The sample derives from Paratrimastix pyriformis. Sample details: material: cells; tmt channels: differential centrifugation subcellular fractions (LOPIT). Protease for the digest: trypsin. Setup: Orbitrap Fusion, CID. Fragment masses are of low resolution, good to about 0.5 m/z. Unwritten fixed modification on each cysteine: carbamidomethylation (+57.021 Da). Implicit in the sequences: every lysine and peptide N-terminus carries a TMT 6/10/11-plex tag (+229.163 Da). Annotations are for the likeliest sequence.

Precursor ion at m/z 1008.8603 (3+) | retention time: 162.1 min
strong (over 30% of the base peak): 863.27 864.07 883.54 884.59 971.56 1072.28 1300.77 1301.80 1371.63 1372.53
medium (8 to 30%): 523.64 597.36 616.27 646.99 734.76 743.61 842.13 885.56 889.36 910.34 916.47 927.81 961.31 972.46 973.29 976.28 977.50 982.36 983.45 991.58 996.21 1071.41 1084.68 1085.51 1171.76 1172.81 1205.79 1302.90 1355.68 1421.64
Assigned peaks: 616.27 y6 | 883.54 y9 | 734.76 y14++ | 863.27 y16++ | 927.81 y17++ | 743.61 b5 | 971.56 b7 | 1084.68 b8 | 1171.76 b9 | 1300.77 b10 | 884.59 y9 isotope | 1085.51 b8 isotope | 1172.81 b9 isotope
Candidates: {"ATELVN(deam)LLSEPCPECVVPGLDLAAAR": "good, 85%"}
Modified residues: deamidation on N6 | Formula: C128[13C]4H219N32[15N]O43S2 | Theoretical neutral mass: 3023.5510 Da | Error: +2.7 ppm | Matched intensity: 43% | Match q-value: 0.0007 | Species: Paratrimastix pyriformis | Observed mass: 3023.559 Da